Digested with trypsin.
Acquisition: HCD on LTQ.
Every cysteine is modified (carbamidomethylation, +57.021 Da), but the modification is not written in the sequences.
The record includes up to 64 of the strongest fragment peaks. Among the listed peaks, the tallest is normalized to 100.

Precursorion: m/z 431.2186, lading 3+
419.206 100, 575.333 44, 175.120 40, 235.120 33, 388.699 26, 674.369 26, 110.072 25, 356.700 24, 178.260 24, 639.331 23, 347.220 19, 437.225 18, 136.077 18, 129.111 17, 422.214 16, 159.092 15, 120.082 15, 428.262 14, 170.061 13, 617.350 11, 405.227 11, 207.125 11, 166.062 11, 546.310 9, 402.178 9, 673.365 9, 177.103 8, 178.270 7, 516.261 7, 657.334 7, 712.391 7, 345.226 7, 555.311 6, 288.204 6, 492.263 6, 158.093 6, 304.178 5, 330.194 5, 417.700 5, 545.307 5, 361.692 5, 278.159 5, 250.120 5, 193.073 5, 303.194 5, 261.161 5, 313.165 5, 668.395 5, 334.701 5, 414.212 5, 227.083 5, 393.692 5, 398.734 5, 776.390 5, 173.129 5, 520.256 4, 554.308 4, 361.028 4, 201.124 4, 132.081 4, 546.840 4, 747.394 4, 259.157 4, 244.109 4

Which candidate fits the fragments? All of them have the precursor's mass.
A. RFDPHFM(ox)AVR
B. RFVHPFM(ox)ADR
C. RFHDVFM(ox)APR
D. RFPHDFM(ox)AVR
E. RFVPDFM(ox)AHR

Best fit: A
Tally of matched b and y ions: 10 for A, 2 for B, 2 for C, 5 for D and 2 for E.

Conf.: 0.99
Peak labels: 419.206 [b3+] | 575.333 [y5-CH4SO+] | 175.120 [y1+] | 235.120 [int. PH] | 388.699 [y6++] | 110.072 [imm H] | 356.700 [y6-CH4SO++] | 639.331 [y5+] | 437.225 [y7++] | 120.082 [imm F] | 428.262 [y4-CH4SO+] | 405.227 [y7-CH4SO++] | 207.125 [int. PH-CO] | 402.178 [b3-NH3+] | 516.261 [b4+] | 712.391 [y6-CH4SO+] | 345.226 [y3+] | 492.263 [y4+] | 158.093 [y1-NH3+] | 304.178 [b2+] | 250.120 [b4-NH3++] | 776.390 [y6+]